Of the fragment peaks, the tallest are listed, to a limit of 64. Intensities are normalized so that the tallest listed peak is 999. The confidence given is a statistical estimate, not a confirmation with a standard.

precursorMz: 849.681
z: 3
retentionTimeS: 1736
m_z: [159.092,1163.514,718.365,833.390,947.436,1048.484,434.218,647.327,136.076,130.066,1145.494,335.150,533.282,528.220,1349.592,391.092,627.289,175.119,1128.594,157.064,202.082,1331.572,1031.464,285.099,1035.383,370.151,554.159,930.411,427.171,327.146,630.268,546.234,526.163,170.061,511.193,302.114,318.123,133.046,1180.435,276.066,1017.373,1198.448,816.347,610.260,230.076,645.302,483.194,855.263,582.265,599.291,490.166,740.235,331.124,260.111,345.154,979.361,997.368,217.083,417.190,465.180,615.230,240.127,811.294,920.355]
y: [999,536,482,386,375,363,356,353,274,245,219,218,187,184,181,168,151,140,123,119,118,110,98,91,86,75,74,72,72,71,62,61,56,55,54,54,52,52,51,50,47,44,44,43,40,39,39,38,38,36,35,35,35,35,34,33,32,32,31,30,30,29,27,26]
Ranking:
  [Carbamidomethyl]-GSWGTVC[Carbamidomethyl]DDYWDTNDANVVC[Carbamidomethyl]R [0.55]
Fragment assignments:
- imm. Y, 136.076
- imm. W, 159.092
- y1, 175.119
- b2, 202.082
- DT internal, 217.083
- ND internal, 230.076
- C[Carbamidomethyl]D internal, 276.066
- WD internal, 302.114
- y2-NH3, 318.123
- WGT-H2O internal, 327.146
- DTN internal, 331.124
- y2, 335.150
- WGT internal, 345.154
- b3-H2O, 370.151
- C[Carbamidomethyl]DD internal, 391.092
- y3-NH3, 417.190
- b4-H2O, 427.171
- y3, 434.218
- DYW internal, 465.180
- b5-H2O, 528.220
- y4, 533.282
- b5, 546.234
- C[Carbamidomethyl]DDY internal, 554.159
- y10^2, 582.265
- b6-H2O, 627.289
- b6, 645.302
- y5, 647.327
- y6, 718.365
- y7, 833.390
- b8, 920.355
- y8-NH3, 930.411
- y8, 947.436
- b9-H2O, 1017.373
- y9-NH3, 1031.464
- b9, 1035.383
- y9, 1048.484
- y10-H2O, 1145.494
- y10, 1163.514
- b10-H2O, 1180.435
- b10, 1198.448
- y11-H2O, 1331.572
- y11, 1349.592

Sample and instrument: Species sampled: Homo sapiens. Sample conditions: material: amniotic fluid. Proteolytic enzyme: trypsin. Mass spectrometer used: Orbitrap Exploris 480.